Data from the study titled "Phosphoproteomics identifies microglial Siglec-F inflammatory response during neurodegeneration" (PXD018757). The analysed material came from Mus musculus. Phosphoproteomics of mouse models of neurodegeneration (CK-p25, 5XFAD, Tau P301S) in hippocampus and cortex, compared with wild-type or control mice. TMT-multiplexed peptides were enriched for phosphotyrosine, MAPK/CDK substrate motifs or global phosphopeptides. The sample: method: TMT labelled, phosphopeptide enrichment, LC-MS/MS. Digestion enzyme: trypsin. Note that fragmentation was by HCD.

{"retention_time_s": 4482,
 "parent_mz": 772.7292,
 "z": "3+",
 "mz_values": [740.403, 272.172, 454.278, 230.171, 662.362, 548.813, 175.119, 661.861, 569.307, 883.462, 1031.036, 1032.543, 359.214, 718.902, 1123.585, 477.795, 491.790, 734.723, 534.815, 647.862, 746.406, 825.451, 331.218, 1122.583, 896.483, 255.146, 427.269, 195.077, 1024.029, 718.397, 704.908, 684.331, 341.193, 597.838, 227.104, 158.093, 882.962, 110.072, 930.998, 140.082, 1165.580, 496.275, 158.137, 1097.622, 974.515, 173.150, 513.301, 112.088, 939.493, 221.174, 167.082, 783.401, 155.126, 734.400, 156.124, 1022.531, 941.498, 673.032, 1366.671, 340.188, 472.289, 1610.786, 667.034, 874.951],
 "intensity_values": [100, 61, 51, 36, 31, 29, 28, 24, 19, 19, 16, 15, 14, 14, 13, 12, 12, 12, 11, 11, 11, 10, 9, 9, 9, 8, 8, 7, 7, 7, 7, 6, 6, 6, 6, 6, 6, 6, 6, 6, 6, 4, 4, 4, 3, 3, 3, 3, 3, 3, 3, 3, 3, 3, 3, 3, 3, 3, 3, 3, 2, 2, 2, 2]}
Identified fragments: y(1) +R = 175.119 | y(2) +P = 272.172 | b(1) +[TMT6plex]-E = 359.214 | b(2) +H = 496.275 | b(3)++ +K[TMT6plex] = 427.269 | b(4)++ +E = 491.790 | b(5)++ +N = 548.813 | b(7)++ +PE = 661.861 | b(8)++ +L = 718.397 | b(10)++ +VD = 825.451 | b(11)++ +D = 882.962 | y(1)-NH3 = 158.093 | y(2)-NH3 = 255.146 | y(3)-H3PO4 = 341.193 | y(4)-H3PO4 = 454.278 | y(5)-H3PO4 = 569.307 | y(6)-H3PO4 = 684.331 | y(7)-H3PO4 = 783.401 | y(8)-H3PO4 = 896.483 | y(10)-H3PO4 = 1122.583 | b(12)-NH3++ = 930.998 | a(1) = 331.218 | internal PE = 227.104 | internal PEL = 340.188 | Imm-H = 110.072 | Imm-R-NH3 = 112.088 | cleaved tag = 230.171 | b(7)++ isotope = 662.362
Peptide call: [TMT6plex]-EHK[TMT6plex]ENPELVDDLS[Phospho]PR [99%]
Mass error: +4.0 ppm; Bonds covered: 11 of 14; Order not shown by the fragments: P6-E7, V9-D10, L12-S13